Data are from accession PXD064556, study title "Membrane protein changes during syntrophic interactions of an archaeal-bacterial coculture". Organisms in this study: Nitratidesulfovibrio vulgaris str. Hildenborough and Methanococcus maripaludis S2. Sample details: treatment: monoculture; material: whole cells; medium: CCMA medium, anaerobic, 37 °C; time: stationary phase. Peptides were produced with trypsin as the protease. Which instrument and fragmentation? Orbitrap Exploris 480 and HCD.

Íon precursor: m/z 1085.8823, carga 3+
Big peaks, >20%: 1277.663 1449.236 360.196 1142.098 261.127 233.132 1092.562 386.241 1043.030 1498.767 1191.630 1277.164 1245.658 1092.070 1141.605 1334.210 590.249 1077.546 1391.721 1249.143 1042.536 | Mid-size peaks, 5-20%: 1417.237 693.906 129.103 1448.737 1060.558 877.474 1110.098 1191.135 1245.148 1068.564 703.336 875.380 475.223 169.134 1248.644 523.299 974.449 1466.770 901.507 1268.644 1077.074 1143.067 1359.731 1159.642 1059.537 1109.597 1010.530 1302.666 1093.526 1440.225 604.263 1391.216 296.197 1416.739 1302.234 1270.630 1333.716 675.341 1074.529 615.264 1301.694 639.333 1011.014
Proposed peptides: {"M[Oxidation]LVDDLGDVVVTNDGVTILREM[Oxidation]SVEHPAAK": "99%"}
Modified residues: oxidation on M1 and oxidation on M22; Molecular formula: C138H231N37O49S2; Calculated mass: 3254.6163 Da; Mass error: +2.7 ppm; Neutral mass: 3254.625 Da
Labelled peaks:
  386.241 y4
  523.299 y5
  1270.630 y11
  877.474 y16²⁺
  1042.536 y19²⁺
  1092.070 y20²⁺
  1141.605 y21²⁺
  1191.135 y22²⁺
  1248.644 y23²⁺
  1277.164 y24²⁺
  1333.716 y25²⁺
  1391.216 y26²⁺
  1448.737 y27²⁺
  261.127 b2
  360.196 b3
  475.223 b4
  590.249 b5
  703.336 b6
  875.380 b8
  974.449 b9
  1302.666 b24²⁺
  129.103 y1-H2O
  1010.530 y19-CH4SO²⁺
  1109.597 y21-CH4SO²⁺
  1268.644 y24-NH3²⁺
  1301.694 y25-CH4SO²⁺
  1416.739 y27-CH4SO²⁺
  1440.225 y27-NH3²⁺
  296.197 b3-CH4SO
  233.132 a2
  675.341 a6
  1043.030 y19²⁺+i
  1110.098 y21-CH4SO²⁺+i
  1142.098 y21²⁺+i
  1191.630 y22²⁺+i
  1249.143 y23²⁺+i
  1417.237 y27-CH4SO²⁺+i